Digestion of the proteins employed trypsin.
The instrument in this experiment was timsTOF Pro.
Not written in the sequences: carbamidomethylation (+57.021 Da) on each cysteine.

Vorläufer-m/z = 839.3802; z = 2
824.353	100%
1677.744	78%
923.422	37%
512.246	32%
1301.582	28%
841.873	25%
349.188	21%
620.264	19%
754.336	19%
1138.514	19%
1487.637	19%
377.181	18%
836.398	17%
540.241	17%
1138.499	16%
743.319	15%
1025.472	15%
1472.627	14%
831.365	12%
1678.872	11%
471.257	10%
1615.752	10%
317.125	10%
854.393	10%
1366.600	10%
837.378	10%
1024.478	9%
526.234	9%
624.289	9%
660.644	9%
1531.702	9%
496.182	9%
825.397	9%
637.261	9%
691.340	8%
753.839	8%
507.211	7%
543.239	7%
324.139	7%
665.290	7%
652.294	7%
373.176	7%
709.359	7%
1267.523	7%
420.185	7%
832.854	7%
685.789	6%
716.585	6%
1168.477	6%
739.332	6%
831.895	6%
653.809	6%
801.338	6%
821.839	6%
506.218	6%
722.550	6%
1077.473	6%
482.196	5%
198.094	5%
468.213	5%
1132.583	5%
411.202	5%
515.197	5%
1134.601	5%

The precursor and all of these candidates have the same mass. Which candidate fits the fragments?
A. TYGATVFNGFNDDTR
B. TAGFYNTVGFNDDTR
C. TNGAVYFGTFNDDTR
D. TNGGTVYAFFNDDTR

B

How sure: 0.99
Peaks accounted for:
* 506.218 = y4
* 620.264 = y5
* 824.353 = y7
* 923.422 = y8
* 1024.478 = y9
* 1138.514 = y10
* 1301.582 = y11
* 377.181 = b4
* 540.241 = b5
* 854.393 = b8
* 373.176 = y3-18
* 1487.637 = y13-18
* 637.261 = b6-17
* 836.398 = b8-18
* 837.378 = b8-17
* 349.188 = a4
* 512.246 = a5
* 1677.744 = prec